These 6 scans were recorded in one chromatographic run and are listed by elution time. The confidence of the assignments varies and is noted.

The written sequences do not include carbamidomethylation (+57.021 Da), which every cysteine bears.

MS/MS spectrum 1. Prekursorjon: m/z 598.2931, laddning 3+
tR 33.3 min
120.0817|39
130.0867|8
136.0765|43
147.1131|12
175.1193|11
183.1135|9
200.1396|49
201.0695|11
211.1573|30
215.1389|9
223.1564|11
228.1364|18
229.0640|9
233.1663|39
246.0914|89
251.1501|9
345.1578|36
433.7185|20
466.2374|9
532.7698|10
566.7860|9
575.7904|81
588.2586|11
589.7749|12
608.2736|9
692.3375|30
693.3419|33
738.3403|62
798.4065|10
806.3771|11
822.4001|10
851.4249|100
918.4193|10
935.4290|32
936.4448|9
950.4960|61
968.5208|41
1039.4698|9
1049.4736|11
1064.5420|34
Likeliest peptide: unidentified

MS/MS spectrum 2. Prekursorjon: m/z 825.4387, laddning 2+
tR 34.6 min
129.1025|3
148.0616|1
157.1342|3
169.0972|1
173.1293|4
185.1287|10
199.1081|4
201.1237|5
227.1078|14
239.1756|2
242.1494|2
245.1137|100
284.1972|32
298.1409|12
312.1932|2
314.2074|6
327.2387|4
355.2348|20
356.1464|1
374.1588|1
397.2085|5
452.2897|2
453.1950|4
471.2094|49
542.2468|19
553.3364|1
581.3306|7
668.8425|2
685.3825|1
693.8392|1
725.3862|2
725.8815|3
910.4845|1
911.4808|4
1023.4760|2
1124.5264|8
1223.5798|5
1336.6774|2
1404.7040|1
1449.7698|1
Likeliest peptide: no confident match

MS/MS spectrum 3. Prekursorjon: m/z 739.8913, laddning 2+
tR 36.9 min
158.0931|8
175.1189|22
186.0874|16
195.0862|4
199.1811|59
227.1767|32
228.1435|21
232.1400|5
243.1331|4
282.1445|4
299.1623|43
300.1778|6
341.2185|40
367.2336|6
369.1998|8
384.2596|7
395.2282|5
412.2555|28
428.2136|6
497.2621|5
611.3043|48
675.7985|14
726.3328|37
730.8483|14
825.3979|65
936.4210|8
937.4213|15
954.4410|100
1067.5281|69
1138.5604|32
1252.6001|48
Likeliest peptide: QLLGIEGITTM[+15.9949]MR
Confidence: speculative, 25%
Runners-up: QLLGEIGITTM[+15.9949]MR - speculative, 10%; QLLGEIGITTMM[+15.9949]R - speculative, 10%
Assignments for the first candidate:
175.1189  y1
825.3979  y7
954.4410  y8
1067.5281  y9
412.2555  b4
158.0931  y1-NH3
936.4210  y8-H2O
937.4213  y8-NH3
395.2282  b4-NH3
384.2596  a4
199.1811  internal-LL-CO
227.1767  internal-LL
243.1331  internal-IE

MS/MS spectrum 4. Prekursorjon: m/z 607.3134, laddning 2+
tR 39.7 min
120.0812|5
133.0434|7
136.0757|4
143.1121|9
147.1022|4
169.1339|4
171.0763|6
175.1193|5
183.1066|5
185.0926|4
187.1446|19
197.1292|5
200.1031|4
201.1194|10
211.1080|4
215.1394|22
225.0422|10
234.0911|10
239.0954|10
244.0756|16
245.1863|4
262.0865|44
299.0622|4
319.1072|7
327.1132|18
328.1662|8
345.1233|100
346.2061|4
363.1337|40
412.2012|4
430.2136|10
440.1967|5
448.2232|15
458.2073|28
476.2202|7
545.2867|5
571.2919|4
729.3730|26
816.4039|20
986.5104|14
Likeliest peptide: no peptide assigned

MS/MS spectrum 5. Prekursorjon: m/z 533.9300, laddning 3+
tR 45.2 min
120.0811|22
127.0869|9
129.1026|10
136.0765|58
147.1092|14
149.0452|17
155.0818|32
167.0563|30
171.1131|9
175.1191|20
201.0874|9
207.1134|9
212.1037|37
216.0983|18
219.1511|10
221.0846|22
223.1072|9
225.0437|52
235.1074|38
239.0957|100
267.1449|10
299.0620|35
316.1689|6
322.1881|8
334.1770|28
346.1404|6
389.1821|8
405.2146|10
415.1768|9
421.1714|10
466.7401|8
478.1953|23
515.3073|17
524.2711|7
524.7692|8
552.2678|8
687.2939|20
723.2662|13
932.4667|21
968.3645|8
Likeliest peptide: none found

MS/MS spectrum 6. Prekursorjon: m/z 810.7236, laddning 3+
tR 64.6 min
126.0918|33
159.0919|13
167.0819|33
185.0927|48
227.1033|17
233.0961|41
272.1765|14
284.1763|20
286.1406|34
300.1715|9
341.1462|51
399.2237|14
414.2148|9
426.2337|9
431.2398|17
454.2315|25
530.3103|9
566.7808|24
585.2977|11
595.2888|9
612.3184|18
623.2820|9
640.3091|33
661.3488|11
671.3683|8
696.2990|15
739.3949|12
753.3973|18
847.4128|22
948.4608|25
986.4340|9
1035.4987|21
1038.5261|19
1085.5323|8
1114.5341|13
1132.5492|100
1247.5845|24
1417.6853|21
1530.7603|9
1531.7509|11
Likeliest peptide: unassigned

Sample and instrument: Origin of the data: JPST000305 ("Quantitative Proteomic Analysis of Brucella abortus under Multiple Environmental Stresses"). The sample was taken from Brucella abortus. The sample: strain: 104-M; material: cells. Proteins were subjected to digestion with trypsin. MS used: Q Exactive.